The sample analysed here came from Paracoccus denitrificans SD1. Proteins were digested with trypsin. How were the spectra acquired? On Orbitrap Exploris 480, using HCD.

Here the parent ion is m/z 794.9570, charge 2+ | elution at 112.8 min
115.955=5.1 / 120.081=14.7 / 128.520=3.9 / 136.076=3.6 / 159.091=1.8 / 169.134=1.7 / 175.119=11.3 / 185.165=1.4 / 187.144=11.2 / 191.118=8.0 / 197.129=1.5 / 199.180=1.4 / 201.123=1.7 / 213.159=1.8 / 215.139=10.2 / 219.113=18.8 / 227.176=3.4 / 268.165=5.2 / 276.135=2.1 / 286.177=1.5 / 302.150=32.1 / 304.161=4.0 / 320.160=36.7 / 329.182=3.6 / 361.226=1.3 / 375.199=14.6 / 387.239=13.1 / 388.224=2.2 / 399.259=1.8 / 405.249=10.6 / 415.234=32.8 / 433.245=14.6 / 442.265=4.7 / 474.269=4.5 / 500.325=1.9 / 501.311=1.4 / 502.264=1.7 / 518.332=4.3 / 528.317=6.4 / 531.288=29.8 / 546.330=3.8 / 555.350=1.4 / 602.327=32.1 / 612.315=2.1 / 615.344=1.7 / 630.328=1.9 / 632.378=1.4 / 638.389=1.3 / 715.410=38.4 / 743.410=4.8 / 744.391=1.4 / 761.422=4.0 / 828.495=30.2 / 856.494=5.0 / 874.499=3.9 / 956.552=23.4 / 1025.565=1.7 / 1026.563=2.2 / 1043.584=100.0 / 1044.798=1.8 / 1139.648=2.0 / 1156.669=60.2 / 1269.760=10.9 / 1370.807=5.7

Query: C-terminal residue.
Arginine, symbol R.

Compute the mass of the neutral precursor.
1587.899 Da = 2 × (m/z − 1.00728).

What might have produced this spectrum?
* FATIISQLLAGVAER 99%

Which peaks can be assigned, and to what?
y10 = 1043.584 | y11 = 1156.669 | y7 = 715.410 | b3 = 320.160 | b4-H2O = 415.234 | b3-H2O = 302.150 | y6 = 602.327 | y8 = 828.495 | y5 = 531.288 | y9 = 956.552 | b2 = 219.113 | imm(F) = 120.081 | y3 = 375.199 | b4 = 433.245 | y1 = 175.119 | internal-TI-CO = 187.144 | y12 = 1269.760 | a4 = 405.249 | internal-TI = 215.139 | a2 = 191.118 | b5-H2O = 528.317 | y13 = 1370.807 | internal-ATI-H2O = 268.165 | b8-H2O = 856.494 | b7-H2O = 743.410 | internal-IISQ = 442.265 | y4 = 474.269 | a5 = 518.332 | y2 = 304.161 | b7 = 761.422 | b8 = 874.499 | b5 = 546.330 | internal-ISQ = 329.182 | internal-II = 227.176 | y10-NH3 = 1026.563 | y11-NH3 = 1139.648 | internal-ATII = 399.259 | internal-IS = 201.123 | y10-H2O = 1025.565 | internal-TI-H2O = 197.129 | internal-ATI = 286.177 | internal-II-CO = 199.180 | b7-NH3 = 744.391

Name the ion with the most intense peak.
m/z 1043.584, ion y10, the last 10 residues (SQLLAGVAER), charge 1+.